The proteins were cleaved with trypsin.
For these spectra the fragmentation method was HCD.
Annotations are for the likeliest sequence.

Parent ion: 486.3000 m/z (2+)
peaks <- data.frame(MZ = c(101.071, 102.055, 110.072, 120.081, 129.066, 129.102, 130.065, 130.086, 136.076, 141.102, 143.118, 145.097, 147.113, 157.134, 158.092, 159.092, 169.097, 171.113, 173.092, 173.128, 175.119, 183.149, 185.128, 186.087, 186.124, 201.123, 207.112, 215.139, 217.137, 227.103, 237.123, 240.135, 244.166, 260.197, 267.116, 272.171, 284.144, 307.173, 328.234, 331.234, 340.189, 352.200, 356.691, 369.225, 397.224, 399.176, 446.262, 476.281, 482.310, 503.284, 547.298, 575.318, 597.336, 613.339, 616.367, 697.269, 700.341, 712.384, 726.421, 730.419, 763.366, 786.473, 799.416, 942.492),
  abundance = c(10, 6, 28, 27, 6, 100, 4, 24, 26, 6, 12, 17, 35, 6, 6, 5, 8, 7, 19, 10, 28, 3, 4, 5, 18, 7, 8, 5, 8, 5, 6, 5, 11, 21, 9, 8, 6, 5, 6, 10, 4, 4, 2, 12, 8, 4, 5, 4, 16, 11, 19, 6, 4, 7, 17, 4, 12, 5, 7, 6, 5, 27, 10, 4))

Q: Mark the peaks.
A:
147.113,y1
260.197,y2
331.234,y3
446.262,y4
503.284,y5
616.367,y6
786.473,y8
186.124,b2
129.102,y1-H2O
130.086,y1-NH3
169.097,b2-NH3

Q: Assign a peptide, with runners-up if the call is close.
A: GKGILGN(+0.98)AIK 99%

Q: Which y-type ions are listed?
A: y1, y2, y3, y4, y5, y6 and y8.

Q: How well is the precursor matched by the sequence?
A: Theoretical m/z = 486.2978, thus error = +4.4 ppm.

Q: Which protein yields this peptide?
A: Phospholipid hydroperoxide glutathione peroxidase GPX4 (GPX4, P36969), residues 153 to 162.

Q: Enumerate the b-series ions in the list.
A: b2.